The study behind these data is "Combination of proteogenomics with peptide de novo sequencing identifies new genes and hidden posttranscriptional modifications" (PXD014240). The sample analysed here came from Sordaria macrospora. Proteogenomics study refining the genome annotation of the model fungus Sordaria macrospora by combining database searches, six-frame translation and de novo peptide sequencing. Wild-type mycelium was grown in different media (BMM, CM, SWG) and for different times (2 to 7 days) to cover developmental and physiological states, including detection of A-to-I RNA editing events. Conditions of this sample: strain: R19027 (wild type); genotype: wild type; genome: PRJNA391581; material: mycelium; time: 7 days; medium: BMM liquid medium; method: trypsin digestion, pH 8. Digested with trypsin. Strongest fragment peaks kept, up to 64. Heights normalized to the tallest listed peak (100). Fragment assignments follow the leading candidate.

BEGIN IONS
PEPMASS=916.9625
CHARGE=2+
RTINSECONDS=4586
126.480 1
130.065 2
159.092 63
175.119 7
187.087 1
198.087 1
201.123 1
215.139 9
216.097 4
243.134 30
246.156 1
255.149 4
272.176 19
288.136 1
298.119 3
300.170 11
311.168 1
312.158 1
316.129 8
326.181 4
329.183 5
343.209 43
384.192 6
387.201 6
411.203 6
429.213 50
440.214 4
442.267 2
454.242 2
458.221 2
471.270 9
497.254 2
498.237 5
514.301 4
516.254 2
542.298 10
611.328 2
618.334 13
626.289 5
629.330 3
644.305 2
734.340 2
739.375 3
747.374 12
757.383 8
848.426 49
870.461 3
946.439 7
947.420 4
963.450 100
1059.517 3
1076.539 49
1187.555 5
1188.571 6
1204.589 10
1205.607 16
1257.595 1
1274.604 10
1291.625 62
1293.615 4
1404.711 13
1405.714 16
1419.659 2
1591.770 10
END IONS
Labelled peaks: 963.45: y8 | 159.09: immonium W | 1291.63: y11 | 429.21: b3 | 848.43: y7 | 1076.54: y9 | 343.21: y3 | 243.13: b2 | 272.18: internal WL-CO | 1405.71: y12 isotope | 1404.71: y12 | 618.33: y5 | 747.37: y6 | 300.17: internal WL | 1274.60: y11-NH3 | 542.30: b4 | 1204.59: y10 | 215.14: a2 | 471.27: y4 | 757.38: b6 | 316.13: internal EW | 175.12: y1 | 411.20: b3-H2O | 387.20: internal WLS | 329.18: internal LSQ | 1187.56: y10-NH3 | 514.30: a4 | 216.10: internal SQ | 326.18: y3-NH3 | 1059.52: y9-NH3 | 629.33: b5 | 298.12: internal EW-H2O | 870.46: b7 | 739.38: b6-H2O | 458.22: internal QLN(+0.98)T | 442.27: internal LSQL | 454.24: y4-NH3 | 311.17: internal LSQ-H2O | 201.12: internal LS | 246.16: y2 | 288.14: internal EW-CO | 198.09: internal SQ-H2O
Candidate sequences:
1. IEWLSQLN(+0.98)TEFQPAR: 0.99
Formula: C83H125N21O26 | Calculated monoisotopic mass: 1831.9105 Da | Matched intensity: 88% | Bonds covered: 13 of 14 | Measured neutral mass: 1831.910 Da